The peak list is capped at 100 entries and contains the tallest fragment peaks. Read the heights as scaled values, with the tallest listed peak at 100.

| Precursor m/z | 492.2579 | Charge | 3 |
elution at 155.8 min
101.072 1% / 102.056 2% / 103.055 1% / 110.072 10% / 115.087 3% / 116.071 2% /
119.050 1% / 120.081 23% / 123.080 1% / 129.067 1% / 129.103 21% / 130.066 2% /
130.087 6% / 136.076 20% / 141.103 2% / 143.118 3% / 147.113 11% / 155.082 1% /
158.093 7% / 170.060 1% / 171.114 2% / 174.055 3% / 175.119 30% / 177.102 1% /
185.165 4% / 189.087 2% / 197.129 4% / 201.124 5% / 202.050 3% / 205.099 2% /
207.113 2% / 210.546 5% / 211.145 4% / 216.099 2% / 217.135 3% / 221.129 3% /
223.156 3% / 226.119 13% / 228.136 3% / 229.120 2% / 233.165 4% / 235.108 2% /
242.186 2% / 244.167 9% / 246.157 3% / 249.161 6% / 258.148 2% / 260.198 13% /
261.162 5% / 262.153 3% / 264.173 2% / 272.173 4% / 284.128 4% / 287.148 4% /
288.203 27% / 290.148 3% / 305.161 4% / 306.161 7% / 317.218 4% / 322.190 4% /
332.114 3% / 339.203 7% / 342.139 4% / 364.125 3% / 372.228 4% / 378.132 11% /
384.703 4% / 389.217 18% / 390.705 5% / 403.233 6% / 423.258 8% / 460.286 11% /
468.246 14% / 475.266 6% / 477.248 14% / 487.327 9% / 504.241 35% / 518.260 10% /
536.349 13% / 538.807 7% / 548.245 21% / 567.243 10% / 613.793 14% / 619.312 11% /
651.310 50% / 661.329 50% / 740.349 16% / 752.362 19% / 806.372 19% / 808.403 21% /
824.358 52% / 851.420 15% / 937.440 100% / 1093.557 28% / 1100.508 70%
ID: GVPQIEVTFDVDR [99%]
Modified residues: none; Formula: C65H103N17O22; Calculated monoisotopic mass: 1473.7464 Da; Precursor error: +3.7 ppm; Share of listed intensity explained: 27%; Backbone bonds with an ion: 8 of 12; Taxon: Toxoplasma gondii; Neutral mass: 1473.752 Da; Residues the ladder does not order: G1-Q4, I5-E6
Peak annotations: 101.072 Q immonium, 102.056 E immonium, 120.081 F immonium, 129.103 a(2)+, 158.093 y(1)-NH3+, 175.119 y(1)+, 290.148 y(2)+, 339.203 internal PQI, 389.217 y(3)+, 468.246 internal PQIE, 504.241 y(4)+, 651.310 y(5)+, 752.362 y(6)+, 851.420 y(7)+, 1093.557 y(9)+

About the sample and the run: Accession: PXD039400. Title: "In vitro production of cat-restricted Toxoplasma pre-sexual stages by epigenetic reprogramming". The study covers Homo sapiens and Toxoplasma gondii RH. Sample details: strain: RH AP2XII-1 mAID / AP2XI-2 mAID; material: infected human foreskin fibroblast cells; genotype: AP2XII-1 and AP2XI-2 conditional double knockdown (auxin-inducible degron); treatment: indole-3-acetic acid (AP2 depletion); time: 48 h; medium: DMEM with 10% fetal bovine serum. For digestion, trypsin was used. The instrument was Q Exactive HF.